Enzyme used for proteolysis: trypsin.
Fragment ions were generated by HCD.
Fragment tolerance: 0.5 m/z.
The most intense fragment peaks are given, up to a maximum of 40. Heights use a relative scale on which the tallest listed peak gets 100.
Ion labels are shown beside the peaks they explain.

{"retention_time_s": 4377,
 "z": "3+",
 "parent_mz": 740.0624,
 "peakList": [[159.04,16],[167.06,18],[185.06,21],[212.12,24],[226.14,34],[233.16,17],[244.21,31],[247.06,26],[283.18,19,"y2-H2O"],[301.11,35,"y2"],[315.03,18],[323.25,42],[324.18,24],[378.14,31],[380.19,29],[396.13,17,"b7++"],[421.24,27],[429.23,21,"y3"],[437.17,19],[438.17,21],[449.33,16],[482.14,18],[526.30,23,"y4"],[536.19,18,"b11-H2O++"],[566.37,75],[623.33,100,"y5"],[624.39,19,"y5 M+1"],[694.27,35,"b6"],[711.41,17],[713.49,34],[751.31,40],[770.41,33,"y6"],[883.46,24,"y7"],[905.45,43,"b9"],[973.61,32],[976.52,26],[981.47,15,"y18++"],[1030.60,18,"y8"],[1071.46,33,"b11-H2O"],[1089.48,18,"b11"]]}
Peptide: C[Carbamidomethyl]PPPELPGGPSVFIFPPKPK[Carbamidomethyl], probability 0.40 / C[Carbamidomethyl]PPPELPGGPSVFIFPPK[Carbamidomethyl]PK, probability 0.20 / [Carbamidomethyl]-C[Carbamidomethyl]PPPELPGGPSVFIFPPKPK, probability 0.10
Neutral mass: 2217.165 Da